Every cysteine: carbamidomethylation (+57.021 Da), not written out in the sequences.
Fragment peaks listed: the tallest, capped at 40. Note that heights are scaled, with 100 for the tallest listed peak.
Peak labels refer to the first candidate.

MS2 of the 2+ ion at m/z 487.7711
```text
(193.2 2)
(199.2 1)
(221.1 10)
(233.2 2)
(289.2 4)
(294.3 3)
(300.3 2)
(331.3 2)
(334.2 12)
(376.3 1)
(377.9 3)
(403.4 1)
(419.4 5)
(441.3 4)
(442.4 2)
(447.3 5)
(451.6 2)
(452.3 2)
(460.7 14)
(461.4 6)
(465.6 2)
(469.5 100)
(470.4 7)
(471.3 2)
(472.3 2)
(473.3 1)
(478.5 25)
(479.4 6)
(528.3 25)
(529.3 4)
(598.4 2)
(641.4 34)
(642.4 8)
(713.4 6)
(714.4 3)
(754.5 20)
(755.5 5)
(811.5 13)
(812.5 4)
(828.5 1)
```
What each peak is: 294.3 (y2 +FK), 441.3 (y3 +F), 528.3 (y4 +S), 641.4 (y5 +L), 754.5 (y6 +L), 377.9 (y6++), 811.5 (y7 +G), 221.1 (b2 +YG), 334.2 (b3 +L), 447.3 (b4 +L), 828.5 (b7 +SFF), 193.2 (a2), 419.4 (a4), 478.5 (precursor-H2O++), 529.3 (y4 isotope), 642.4 (y5 isotope), 755.5 (y6 isotope), 812.5 (y7 isotope)
Proposed peptide: YGLLSFFK
Probability correct: 99%
Formula: C50H71N9O11; Calculated mass: 973.5273 Da; Mass error: +0.4 ppm; Explained intensity: 52%; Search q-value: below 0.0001; Order not shown by the fragments: none

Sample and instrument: The specimen is from Magallana gigas. Conditions of this sample: material: gill mitochondria; extract: phosphoprotein-enriched mitochondrial proteins. The proteins underwent trypsin digestion. Fragment masses are of low resolution, good to about 0.5 m/z.